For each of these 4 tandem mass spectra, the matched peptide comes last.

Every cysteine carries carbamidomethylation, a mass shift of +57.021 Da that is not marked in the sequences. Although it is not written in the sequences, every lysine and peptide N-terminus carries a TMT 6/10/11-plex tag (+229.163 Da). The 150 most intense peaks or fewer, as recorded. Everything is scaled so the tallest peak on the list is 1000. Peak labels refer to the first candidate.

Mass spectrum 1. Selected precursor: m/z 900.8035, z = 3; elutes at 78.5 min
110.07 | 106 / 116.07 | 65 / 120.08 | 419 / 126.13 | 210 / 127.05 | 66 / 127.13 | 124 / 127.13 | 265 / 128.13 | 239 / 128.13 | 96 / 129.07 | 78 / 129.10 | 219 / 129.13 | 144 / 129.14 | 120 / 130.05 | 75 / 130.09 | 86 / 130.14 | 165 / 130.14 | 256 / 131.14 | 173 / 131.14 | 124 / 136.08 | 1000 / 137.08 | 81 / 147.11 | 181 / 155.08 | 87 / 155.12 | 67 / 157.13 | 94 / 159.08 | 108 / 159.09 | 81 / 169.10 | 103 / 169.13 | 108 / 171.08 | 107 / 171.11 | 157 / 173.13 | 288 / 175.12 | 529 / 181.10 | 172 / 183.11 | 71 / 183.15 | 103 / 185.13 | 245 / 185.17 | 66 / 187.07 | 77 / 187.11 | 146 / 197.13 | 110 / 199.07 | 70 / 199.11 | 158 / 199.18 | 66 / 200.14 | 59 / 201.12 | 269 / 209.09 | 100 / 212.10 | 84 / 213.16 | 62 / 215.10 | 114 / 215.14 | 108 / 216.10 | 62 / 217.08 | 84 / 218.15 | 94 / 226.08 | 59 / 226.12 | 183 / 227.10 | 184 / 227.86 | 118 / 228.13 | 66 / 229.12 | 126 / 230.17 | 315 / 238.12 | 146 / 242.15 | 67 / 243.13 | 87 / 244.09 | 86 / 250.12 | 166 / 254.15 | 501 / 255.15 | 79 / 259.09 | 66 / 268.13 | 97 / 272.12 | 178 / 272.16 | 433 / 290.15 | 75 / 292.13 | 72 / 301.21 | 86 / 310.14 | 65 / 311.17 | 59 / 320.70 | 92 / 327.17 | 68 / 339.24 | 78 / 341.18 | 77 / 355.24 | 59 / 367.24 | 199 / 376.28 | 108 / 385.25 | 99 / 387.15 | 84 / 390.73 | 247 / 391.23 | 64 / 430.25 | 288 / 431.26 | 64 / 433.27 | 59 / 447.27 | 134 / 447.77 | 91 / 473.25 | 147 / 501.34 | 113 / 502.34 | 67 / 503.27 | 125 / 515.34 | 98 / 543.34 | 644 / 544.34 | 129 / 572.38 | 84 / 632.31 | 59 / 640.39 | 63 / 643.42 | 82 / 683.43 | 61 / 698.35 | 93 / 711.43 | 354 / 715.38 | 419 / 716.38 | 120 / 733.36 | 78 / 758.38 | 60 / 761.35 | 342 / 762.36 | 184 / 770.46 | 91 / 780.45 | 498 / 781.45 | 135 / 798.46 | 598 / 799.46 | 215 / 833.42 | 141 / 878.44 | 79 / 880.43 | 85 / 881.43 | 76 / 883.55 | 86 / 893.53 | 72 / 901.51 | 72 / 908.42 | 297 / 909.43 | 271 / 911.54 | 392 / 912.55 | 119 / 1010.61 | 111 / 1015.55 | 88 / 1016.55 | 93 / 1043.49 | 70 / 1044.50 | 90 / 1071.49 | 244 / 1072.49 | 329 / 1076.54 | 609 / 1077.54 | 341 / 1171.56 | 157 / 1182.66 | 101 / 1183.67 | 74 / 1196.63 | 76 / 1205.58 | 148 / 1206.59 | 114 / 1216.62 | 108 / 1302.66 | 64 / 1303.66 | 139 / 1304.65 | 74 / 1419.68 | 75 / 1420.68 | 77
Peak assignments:
m/z 126.13: tag reporter
m/z 127.13: tag reporter
m/z 127.13: tag reporter
m/z 128.13: tag reporter
m/z 128.13: tag reporter
m/z 129.13: tag reporter
m/z 129.14: tag reporter
m/z 130.14: tag reporter
m/z 130.14: tag reporter
m/z 131.14: tag reporter
m/z 131.14: tag reporter
m/z 136.08: Imm-Y
m/z 137.08: Imm-Y iso1
m/z 175.12: y1
m/z 230.17: cleaved tag
m/z 254.15: ASL-H2O internal
m/z 255.15: ASL-H2O internal iso1
m/z 272.12: VGD internal
m/z 272.16: ASL internal
m/z 290.15: y2
m/z 301.21: b1
m/z 327.17: PQT internal
m/z 387.15: GDVD internal
m/z 430.25: b2
m/z 431.26: b2 iso1
m/z 515.34: a3
m/z 543.34: b3
m/z 544.34: b3 iso1
m/z 640.39: b4
m/z 683.43: a5
m/z 698.35: y6-NH3
m/z 711.43: b5
m/z 715.38: y6
m/z 716.38: y6 iso1
m/z 770.46: a6
m/z 780.45: b6-H2O
m/z 781.45: b6-H2O iso1
m/z 798.46: b6
m/z 799.46: b6 iso1
m/z 878.44: y7
m/z 883.55: a7
m/z 893.53: b7-H2O
m/z 911.54: b7
m/z 912.55: b7 iso1
m/z 1010.61: b8
m/z 1076.54: y9
m/z 1077.54: y9 iso1
m/z 1182.66: b10
m/z 1183.67: b10 iso1
m/z 1205.58: y10
m/z 1206.59: y10 iso1
m/z 1419.68: y12
m/z 1420.68: y12 iso1
Proposed sequence: AELPASLVGDVDVEPTYPQTVDR 99%
Taxon: Drosophila melanogaster | Observed mass: 2699.389 Da

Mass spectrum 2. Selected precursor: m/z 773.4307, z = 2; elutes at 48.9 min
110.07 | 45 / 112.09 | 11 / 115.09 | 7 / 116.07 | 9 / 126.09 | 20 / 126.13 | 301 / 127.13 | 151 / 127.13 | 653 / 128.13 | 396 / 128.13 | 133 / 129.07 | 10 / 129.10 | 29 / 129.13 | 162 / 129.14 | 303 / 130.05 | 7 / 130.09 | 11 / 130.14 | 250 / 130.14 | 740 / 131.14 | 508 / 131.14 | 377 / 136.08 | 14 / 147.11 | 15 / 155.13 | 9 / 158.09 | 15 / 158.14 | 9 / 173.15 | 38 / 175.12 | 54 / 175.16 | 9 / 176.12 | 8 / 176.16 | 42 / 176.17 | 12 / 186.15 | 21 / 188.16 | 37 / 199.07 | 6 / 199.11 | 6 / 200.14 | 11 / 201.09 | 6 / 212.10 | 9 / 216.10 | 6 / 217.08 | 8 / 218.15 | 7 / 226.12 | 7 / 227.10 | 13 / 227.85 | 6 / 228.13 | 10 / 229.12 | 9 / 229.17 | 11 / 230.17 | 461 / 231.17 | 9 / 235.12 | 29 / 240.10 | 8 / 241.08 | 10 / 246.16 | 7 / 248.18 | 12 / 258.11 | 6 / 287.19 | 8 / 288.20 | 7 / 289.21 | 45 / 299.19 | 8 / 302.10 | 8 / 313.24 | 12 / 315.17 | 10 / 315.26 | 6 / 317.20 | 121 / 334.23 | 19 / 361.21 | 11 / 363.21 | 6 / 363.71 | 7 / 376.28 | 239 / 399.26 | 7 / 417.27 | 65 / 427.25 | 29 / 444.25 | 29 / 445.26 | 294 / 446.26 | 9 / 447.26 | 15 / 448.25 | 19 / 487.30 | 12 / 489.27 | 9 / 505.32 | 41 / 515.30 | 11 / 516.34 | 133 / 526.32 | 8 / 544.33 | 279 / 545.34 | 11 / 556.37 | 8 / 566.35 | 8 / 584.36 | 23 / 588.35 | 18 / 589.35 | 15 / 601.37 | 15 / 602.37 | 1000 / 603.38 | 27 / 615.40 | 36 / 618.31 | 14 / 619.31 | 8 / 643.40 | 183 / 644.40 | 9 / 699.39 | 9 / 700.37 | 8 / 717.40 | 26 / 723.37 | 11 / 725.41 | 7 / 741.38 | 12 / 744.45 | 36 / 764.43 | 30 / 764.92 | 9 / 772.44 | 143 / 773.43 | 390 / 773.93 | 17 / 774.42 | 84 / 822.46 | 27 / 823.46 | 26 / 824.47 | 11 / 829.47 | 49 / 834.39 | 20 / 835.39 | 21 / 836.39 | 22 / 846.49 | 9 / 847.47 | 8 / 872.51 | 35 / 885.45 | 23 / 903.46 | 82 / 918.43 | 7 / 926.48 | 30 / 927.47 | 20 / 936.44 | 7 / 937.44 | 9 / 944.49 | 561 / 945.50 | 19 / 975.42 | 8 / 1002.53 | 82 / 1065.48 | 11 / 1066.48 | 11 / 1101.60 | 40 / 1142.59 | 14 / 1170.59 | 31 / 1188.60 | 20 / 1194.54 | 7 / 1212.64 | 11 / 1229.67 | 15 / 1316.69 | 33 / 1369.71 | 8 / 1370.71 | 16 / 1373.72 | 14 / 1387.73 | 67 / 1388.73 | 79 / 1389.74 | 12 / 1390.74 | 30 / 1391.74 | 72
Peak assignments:
m/z 126.13: tag reporter
m/z 127.13: tag reporter
m/z 127.13: tag reporter
m/z 128.13: tag reporter
m/z 128.13: tag reporter
m/z 129.13: tag reporter
m/z 129.14: tag reporter
m/z 130.14: tag reporter
m/z 130.14: tag reporter
m/z 131.14: tag reporter
m/z 131.14: tag reporter
m/z 199.11: PE-CO internal
m/z 200.14: QV-CO internal
m/z 227.10: PE internal
m/z 228.13: QV internal
m/z 229.12: VE internal
m/z 230.17: cleaved tag
m/z 231.17: cleaved tag iso1
m/z 289.21: a1
m/z 302.10: EGD internal
m/z 317.20: b1
m/z 376.28: y1
m/z 417.27: a2
m/z 427.25: b2-H2O
m/z 445.26: b2
m/z 446.26: b2 iso1
m/z 487.30: y2-H2O
m/z 505.32: y2
m/z 516.34: a3
m/z 526.32: b3-H2O
m/z 544.33: b3
m/z 545.34: b3 iso1
m/z 584.36: y3-H2O
m/z 602.37: y3
m/z 603.38: y3 iso1
m/z 615.40: a4
m/z 643.40: b4
m/z 644.40: b4 iso1
m/z 699.39: y4-H2O
m/z 700.37: y4-NH3
m/z 717.40: y4
m/z 764.43: precursor-H2O 2+
m/z 764.92: precursor-NH3 2+
m/z 773.43: precursor 2+
m/z 773.93: precursor 2+ iso1
m/z 829.47: b6
m/z 885.45: y6-H2O
m/z 903.46: y6
m/z 926.48: b7-H2O
m/z 927.47: b7-NH3
m/z 944.49: b7
m/z 945.50: b7 iso1
m/z 1002.53: y7
m/z 1101.60: y8
m/z 1142.59: a9
m/z 1170.59: b9
m/z 1212.64: y9-NH3
m/z 1229.67: y9
Proposed sequence: SQVVEGDPEK 99%
Observed mass: 1544.847 Da

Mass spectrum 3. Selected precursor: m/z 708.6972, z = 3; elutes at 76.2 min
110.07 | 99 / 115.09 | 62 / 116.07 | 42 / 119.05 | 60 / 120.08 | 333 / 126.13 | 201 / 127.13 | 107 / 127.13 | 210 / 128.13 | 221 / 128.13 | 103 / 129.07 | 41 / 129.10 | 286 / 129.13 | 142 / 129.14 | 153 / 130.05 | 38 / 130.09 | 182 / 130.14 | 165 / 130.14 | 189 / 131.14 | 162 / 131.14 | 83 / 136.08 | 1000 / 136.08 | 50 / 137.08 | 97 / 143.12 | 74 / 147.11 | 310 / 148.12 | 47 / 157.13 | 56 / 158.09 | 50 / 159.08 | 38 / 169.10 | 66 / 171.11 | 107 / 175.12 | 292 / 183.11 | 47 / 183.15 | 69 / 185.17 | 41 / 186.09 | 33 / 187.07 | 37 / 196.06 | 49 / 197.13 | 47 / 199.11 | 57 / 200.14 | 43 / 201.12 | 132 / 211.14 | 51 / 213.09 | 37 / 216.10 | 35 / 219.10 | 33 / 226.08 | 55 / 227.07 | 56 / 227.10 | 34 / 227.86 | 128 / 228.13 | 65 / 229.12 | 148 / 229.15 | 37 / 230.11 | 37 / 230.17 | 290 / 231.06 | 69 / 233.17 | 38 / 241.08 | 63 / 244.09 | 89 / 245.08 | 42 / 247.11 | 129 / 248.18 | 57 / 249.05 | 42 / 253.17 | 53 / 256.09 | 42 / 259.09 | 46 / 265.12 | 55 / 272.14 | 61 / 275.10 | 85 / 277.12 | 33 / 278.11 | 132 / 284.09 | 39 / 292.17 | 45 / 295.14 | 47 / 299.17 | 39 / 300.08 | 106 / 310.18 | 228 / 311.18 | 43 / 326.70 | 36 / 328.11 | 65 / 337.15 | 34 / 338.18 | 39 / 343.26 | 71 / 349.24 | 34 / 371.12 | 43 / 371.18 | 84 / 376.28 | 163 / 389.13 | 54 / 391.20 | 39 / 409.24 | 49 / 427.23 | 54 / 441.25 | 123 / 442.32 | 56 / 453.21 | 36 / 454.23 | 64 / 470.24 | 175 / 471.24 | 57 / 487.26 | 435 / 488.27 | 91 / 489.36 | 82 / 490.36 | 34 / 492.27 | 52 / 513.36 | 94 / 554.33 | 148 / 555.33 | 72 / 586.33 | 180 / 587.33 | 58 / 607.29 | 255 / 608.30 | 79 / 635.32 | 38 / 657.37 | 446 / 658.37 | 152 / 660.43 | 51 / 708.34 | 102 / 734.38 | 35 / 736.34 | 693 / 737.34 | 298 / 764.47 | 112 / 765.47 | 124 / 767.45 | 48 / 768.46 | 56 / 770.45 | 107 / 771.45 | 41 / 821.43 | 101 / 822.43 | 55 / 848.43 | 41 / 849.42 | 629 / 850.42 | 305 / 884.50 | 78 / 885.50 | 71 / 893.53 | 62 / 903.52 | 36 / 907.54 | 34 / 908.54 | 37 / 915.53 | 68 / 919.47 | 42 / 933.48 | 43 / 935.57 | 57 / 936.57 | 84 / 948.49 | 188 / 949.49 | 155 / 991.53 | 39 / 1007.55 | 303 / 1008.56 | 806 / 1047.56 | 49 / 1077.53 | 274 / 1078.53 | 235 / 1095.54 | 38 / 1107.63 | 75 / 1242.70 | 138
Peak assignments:
m/z 120.08: Imm-F
m/z 126.13: tag reporter
m/z 127.13: tag reporter
m/z 127.13: tag reporter
m/z 128.13: tag reporter
m/z 128.13: tag reporter
m/z 129.13: tag reporter
m/z 129.14: tag reporter
m/z 130.14: tag reporter
m/z 130.14: tag reporter
m/z 131.14: tag reporter
m/z 131.14: tag reporter
m/z 136.08: Imm-Y
m/z 137.08: Imm-Y iso1
m/z 143.12: AV-CO internal
m/z 158.09: y1-NH3
m/z 171.11: AV internal
m/z 175.12: y1
m/z 197.13: VP internal
m/z 199.11: PT internal
m/z 200.14: NI-CO internal
m/z 201.12: VE-CO internal
m/z 216.10: TN internal
m/z 227.07: DE-H2O internal
m/z 228.13: NI internal
m/z 229.12: VE internal
m/z 230.17: cleaved tag
m/z 231.06: DD internal
m/z 245.08: DE internal
m/z 272.14: y2-NH3
m/z 278.11: YN internal
m/z 299.17: NIA internal
m/z 349.24: a1
m/z 391.20: YNI internal
m/z 470.24: y4-NH3
m/z 471.24: y4-NH3 iso1
m/z 487.26: y4
m/z 488.27: y4 iso1
m/z 492.27: b2
m/z 586.33: y5
m/z 587.33: y5 iso1
m/z 607.29: b3
m/z 608.30: b3 iso1
m/z 657.37: y6
m/z 658.37: y6 iso1
m/z 708.34: a4
m/z 736.34: b4
m/z 737.34: b4 iso1
m/z 770.45: y7
m/z 771.45: y7 iso1
m/z 821.43: a5
m/z 822.43: a5 iso1
m/z 849.42: b5
m/z 850.42: b5 iso1
m/z 884.50: y8
m/z 885.50: y8 iso1
m/z 948.49: b6
m/z 949.49: b6 iso1
m/z 1047.56: y9
m/z 1077.53: b7
m/z 1078.53: b7 iso1
Proposed sequence: FDDEIVEYNIAVPTNR 99%
Taxon: Drosophila melanogaster | Observed mass: 2123.070 Da

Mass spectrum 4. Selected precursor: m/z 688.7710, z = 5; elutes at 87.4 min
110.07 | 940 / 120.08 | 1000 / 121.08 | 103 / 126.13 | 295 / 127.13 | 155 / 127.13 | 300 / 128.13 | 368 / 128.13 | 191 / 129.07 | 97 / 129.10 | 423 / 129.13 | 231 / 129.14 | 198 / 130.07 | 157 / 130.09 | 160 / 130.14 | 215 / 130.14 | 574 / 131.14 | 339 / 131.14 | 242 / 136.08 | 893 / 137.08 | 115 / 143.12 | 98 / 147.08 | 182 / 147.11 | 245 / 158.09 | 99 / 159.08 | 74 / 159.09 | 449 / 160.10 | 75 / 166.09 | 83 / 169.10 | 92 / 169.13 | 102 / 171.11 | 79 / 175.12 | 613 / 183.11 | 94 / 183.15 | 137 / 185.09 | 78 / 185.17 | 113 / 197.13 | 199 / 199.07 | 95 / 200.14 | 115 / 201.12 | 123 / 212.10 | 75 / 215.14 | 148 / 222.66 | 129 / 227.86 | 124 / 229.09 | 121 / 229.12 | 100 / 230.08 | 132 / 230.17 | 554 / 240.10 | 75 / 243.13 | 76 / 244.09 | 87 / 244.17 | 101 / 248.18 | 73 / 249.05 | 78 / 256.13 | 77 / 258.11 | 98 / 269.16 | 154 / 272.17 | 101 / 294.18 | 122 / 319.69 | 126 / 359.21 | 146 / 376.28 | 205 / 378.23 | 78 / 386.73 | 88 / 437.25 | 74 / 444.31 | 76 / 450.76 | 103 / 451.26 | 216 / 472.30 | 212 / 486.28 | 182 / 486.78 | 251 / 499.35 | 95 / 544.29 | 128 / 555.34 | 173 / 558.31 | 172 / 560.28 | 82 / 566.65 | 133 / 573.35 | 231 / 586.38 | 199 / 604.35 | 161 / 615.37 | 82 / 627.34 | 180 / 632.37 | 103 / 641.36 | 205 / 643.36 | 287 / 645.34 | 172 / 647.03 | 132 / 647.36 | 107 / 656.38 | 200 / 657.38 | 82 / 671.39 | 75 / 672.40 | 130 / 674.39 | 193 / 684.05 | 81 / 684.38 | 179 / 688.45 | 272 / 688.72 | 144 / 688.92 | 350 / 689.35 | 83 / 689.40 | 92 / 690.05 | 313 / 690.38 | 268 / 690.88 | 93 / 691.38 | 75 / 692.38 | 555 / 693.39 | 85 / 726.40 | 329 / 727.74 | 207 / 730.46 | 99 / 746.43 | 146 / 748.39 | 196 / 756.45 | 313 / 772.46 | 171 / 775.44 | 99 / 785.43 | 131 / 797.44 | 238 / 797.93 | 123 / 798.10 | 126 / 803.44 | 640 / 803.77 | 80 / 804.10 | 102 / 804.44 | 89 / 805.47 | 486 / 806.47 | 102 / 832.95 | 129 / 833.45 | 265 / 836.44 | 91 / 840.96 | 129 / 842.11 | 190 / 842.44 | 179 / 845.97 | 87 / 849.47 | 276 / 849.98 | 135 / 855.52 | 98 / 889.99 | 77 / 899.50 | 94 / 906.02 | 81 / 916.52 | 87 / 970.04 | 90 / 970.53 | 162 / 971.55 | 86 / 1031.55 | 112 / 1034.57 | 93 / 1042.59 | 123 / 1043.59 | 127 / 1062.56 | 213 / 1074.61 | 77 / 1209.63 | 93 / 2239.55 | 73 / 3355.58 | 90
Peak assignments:
m/z 126.13: tag reporter
m/z 127.13: tag reporter
m/z 127.13: tag reporter
m/z 128.13: tag reporter
m/z 128.13: tag reporter
m/z 129.13: tag reporter
m/z 129.14: tag reporter
m/z 130.14: tag reporter
m/z 130.14: tag reporter
m/z 131.14: tag reporter
m/z 131.14: tag reporter
m/z 136.08: Imm-Y
m/z 137.08: Imm-Y iso1
m/z 158.09: y1-NH3
m/z 175.12: y1
m/z 222.66: y3 2+
m/z 230.17: cleaved tag
m/z 359.21: b1
m/z 444.31: y3
m/z 472.30: b2
m/z 555.34: b3-H2O
m/z 566.65: y12 3+
m/z 573.35: b3
m/z 604.35: y13 3+
m/z 647.03: y14 3+
m/z 656.38: b4-H2O
m/z 657.38: b4-H2O iso1
m/z 672.40: y9-NH3 2+
m/z 674.39: b4
m/z 727.74: y16 3+
m/z 775.44: a5
m/z 785.43: b5-H2O
m/z 803.44: b5
m/z 804.44: b5 iso1
m/z 840.96: y12-NH3 2+
m/z 842.11: y19 3+
m/z 842.44: y19 3+ iso1
m/z 849.47: y12 2+
m/z 849.98: y12 2+ iso1
m/z 899.50: y7-NH3
m/z 906.02: y13 2+
m/z 916.52: b6
m/z 970.04: y14 2+
m/z 1031.55: b7
m/z 1034.57: y15 2+
Proposed sequence: ELTTEIDNNIEQISSYKSEITELRR 90%
Taxon: Homo sapiens | Observed mass: 3438.819 Da

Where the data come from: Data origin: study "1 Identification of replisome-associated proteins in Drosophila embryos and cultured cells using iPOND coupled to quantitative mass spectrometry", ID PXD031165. The sample was prepared from Drosophila melanogaster. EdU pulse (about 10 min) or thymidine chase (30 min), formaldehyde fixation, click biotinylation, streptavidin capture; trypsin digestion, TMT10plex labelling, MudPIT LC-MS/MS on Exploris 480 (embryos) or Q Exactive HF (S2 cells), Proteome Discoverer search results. Conditions of this sample: extract: iPOND streptavidin pull-down of EdU-labelled nascent chromatin; multiplexed conditions: EdU pulse and thymidine chase replicates. Enzyme: trypsin. Fragmentation used: HCD.